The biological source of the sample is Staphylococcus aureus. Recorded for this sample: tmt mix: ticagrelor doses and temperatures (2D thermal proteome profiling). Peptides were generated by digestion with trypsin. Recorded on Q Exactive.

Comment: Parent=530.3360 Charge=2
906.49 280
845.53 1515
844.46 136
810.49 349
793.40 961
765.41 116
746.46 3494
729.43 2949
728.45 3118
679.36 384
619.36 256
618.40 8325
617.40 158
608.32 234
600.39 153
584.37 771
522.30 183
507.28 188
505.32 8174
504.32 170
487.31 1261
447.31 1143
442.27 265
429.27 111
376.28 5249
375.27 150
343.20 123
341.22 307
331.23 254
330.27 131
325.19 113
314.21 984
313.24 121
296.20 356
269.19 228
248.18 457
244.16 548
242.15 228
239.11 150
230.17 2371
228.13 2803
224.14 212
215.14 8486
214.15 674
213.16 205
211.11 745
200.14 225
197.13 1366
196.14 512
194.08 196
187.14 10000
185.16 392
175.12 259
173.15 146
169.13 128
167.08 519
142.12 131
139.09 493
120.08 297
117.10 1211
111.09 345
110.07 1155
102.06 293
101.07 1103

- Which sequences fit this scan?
  1. TLVQIEK[TMT6plex] [confident, 98%]

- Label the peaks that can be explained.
  376.28 y1
505.32 y2
618.40 y3
746.46 y4
845.53 y5
215.14 b2
314.21 b3
442.27 b4
487.31 y2-H2O
600.39 y3-H2O
728.45 y4-H2O
729.43 y4-NH3
197.13 b2-H2O
296.20 b3-H2O
187.14 a2
185.16 int. LV-CO
200.14 int. VQ-CO
213.16 int. LV
214.15 int. QI-CO
228.13 int. VQ
242.15 int. QI
341.22 int. LVQ
101.07 imm. Q
102.06 imm. E
230.17 whole tag

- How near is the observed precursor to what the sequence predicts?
  Error in ppm: +3.4 (calculated m/z 530.3342).

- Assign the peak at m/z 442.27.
  m/z 442.27 is b4: the first 4 residues (TLVQ), charge 1+.

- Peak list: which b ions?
  b2, b3 and b4.